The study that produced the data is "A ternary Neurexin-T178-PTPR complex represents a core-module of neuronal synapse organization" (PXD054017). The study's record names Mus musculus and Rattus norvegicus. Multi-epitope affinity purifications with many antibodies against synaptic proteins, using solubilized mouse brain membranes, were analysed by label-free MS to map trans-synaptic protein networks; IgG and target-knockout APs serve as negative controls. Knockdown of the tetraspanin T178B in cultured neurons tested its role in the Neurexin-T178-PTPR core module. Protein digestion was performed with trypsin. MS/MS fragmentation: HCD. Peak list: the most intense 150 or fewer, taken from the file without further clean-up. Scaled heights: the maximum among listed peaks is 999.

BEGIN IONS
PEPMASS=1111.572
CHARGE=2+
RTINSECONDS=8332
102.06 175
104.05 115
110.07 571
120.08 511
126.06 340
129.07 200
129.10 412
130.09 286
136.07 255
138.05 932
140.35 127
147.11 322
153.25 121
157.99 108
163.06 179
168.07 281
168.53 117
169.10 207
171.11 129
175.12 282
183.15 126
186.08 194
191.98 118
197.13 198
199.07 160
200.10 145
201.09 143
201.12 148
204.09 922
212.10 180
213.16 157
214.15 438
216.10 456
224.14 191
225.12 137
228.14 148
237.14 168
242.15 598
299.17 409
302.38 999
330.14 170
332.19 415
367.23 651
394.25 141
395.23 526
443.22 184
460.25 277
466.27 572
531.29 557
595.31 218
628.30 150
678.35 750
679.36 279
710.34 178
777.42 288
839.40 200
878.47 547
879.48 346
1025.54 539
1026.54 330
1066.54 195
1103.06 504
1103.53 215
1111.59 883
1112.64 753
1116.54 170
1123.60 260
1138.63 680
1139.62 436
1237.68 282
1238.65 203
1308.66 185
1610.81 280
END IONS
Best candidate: QLGLAEDEEVLFTVFAQGQK, 0.99
Mods: none
Formula: C100H156N24O33
Calculated mass: 2221.1267 Da
Explained intensity: 47%
Backbone bonds with an ion: 12 of 19
Species: Mus musculus
Observed mass: 2221.129 Da
Residues the ladder does not order: Q1-L2, L4-E6, D7-E9, V10-L11, G18-Q19
Fragment assignments: 102.06 E immonium | 120.08 F immonium | 129.10 y1-H2O+ | 130.09 y1-NH3+ | 147.11 y1+ | 171.11 int(LG) | 200.10 int(AQ) | 201.09 int(AE) | 201.12 int(TV) | 213.16 int(VL) | 214.15 a2+ | 224.14 b2-H2O+ | 225.12 b2-NH3+ | 242.15 b2+ | 299.17 b3+ | 332.19 y3+ | 394.25 b4-H2O+ | 395.23 b4-NH3+ | 443.22 y4-NH3+ | 460.25 y4+ | 466.27 b5-NH3+ | 531.29 y5+ | 595.31 b6-NH3+ | 678.35 y6+ | 679.36 y6+ isotope | 710.34 b7-NH3+ | 777.42 y7+ | 878.47 y8+ | 879.48 y8+ isotope | 1025.54 y9+ | 1026.54 y9+ isotope | 1103.06 precursor-NH3++ | 1237.68 y11+ | 1610.81 y14+